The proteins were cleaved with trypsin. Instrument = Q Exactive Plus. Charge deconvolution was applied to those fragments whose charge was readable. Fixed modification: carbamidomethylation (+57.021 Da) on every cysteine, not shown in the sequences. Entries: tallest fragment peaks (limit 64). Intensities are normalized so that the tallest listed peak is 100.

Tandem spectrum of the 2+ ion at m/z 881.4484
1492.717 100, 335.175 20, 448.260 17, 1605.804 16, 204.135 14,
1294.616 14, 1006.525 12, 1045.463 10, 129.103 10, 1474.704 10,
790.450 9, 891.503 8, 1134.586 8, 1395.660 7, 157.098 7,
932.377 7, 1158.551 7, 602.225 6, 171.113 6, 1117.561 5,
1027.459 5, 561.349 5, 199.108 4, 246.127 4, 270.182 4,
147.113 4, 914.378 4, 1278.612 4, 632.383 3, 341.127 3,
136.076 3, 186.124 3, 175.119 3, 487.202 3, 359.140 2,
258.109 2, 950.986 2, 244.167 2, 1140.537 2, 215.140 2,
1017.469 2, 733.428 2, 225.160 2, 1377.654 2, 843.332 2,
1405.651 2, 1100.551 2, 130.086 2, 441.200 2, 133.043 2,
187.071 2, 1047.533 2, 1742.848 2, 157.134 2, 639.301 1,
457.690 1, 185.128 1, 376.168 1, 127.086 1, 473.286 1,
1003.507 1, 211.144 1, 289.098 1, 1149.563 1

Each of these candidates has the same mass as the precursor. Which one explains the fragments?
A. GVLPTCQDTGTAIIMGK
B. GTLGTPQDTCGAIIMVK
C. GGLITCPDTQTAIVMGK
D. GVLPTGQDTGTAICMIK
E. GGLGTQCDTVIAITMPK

Option: A; peptide: GVLPTCQDTGTAIIMGK.

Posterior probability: 0.90
Alternative assignments: GVLPTCQDTGTALIMGK (0.05)
Interpreted peaks for the leading candidate:
m/z 147.113: y1
m/z 204.135: y2
m/z 335.175: y3
m/z 448.260: y4
m/z 561.349: y5
m/z 632.383: y6
m/z 733.428: y7
m/z 790.450: y8
m/z 891.503: y9
m/z 1006.525: y10
m/z 1134.586: y11
m/z 1294.616: y12
m/z 1395.660: y13
m/z 1492.717: y14
m/z 1605.804: y15
m/z 157.098: b2
m/z 270.182: b3
m/z 130.086: y1-NH3
m/z 186.124: y2-H2O
m/z 1117.561: y11-NH3
m/z 639.301: y12-NH3++
m/z 1377.654: y13-H2O
m/z 1474.704: y14-H2O
m/z 129.103: a2
m/z 157.134: int. AI-CO
m/z 171.113: int. PT-CO
m/z 185.128: int. AI
m/z 199.108: int. PT
m/z 211.144: int. LP
m/z 289.098: int. CQ
m/z 341.127: int. PTC-H2O
m/z 359.140: int. PTC
m/z 487.202: int. PTCQ
m/z 602.225: int. PTCQD
m/z 133.043: imm C(cam)